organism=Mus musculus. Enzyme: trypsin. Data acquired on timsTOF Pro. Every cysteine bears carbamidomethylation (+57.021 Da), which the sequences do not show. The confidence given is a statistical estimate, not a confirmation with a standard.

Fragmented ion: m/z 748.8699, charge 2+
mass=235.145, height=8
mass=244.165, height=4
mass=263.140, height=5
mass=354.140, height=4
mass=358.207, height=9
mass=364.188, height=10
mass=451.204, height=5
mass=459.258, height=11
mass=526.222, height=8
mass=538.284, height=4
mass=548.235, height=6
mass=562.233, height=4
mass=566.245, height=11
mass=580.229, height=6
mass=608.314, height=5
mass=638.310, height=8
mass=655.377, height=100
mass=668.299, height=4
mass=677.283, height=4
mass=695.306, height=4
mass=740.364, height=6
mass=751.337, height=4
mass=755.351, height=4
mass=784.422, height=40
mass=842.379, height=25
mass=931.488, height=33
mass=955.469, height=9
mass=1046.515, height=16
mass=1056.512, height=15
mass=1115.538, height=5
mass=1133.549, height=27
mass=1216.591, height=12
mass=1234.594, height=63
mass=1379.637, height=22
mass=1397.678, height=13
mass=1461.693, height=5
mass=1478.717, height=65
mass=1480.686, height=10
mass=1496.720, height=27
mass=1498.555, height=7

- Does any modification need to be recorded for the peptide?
  No, none to report.

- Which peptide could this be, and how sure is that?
  - VYTSDFEPVTNPK, probability 0.99

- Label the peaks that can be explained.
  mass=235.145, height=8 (a(2))
mass=244.165, height=4 (y(2))
mass=263.140, height=5 (b(2))
mass=354.140, height=4 (?)
mass=358.207, height=9 (y(3))
mass=364.188, height=10 (b(3))
mass=451.204, height=5 (?)
mass=459.258, height=11 (y(4))
mass=526.222, height=8 (?)
mass=538.284, height=4 (?)
mass=548.235, height=6 (b(5)-18)
mass=562.233, height=4 (?)
mass=566.245, height=11 (b(5))
mass=580.229, height=6 (?)
mass=608.314, height=5 (?)
mass=638.310, height=8 (?)
mass=655.377, height=100 (y(6))
mass=668.299, height=4 (?)
mass=677.283, height=4 (?)
mass=695.306, height=4 (b(6)-18)
mass=740.364, height=6 (prec-17^2)
mass=751.337, height=4 (?)
mass=755.351, height=4 (?)
mass=784.422, height=40 (y(7))
mass=842.379, height=25 (?)
mass=931.488, height=33 (y(8))
mass=955.469, height=9 (?)
mass=1046.515, height=16 (y(9))
mass=1056.512, height=15 (?)
mass=1115.538, height=5 (y(10)-18)
mass=1133.549, height=27 (y(10))
mass=1216.591, height=12 (y(11)-18)
mass=1234.594, height=63 (y(11))
mass=1379.637, height=22 (y(12)-18)
mass=1397.678, height=13 (?)
mass=1461.693, height=5 (?)
mass=1478.717, height=65 (?)
mass=1480.686, height=10 (?)
mass=1496.720, height=27 (prec)
mass=1498.555, height=7 (?)

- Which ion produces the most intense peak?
  Peak m/z 655.377 -> y(6): the last 6 residues (PVTNPK), charge 1+.

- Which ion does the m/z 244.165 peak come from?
  The peak at m/z 244.165 is y(2): the last 2 residues (PK), charge 1+.